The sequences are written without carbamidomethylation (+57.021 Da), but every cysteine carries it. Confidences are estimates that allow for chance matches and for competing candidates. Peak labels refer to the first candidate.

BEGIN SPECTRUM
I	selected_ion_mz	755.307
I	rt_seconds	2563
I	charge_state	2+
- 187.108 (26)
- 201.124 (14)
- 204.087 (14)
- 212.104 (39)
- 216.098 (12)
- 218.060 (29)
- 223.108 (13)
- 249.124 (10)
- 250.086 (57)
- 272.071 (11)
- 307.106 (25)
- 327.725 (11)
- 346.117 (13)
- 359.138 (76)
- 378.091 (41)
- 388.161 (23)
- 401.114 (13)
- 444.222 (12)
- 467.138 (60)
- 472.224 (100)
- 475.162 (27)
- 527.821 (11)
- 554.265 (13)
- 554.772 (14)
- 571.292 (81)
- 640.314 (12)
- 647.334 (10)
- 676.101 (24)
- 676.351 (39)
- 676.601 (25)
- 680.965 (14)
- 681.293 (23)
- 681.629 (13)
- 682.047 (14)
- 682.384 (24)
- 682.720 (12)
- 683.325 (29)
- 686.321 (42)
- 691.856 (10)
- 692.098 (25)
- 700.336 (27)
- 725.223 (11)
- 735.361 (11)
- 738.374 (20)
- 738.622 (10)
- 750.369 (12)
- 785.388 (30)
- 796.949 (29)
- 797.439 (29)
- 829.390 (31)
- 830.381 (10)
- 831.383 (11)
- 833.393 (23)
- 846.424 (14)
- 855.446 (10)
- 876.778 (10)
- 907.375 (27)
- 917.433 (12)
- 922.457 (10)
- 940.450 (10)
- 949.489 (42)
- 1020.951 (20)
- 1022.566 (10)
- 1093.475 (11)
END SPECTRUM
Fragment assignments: a2 = 187.108, y2 = 250.086, y3 = 307.106, y4 = 467.138, b6 = 686.321, y6 = 725.223, b7 = 785.388
Candidate: DVPNM(ox)IVEECGCA
Chance of being right: 90%
Modifications: oxidation on M5; Elemental formula: C59H96N16O24S3; Calculated monoisotopic mass: 1508.5946 Da; Share of listed intensity explained: 17%; Bond coverage: 5 of 12; Measured neutral mass: 1508.599 Da

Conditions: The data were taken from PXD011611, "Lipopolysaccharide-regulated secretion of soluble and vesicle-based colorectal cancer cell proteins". Sample origin: Homo sapiens. The sample: health: colorectal cancer. The protease used was trypsin. Run on Q Exactive, fragmented with HCD.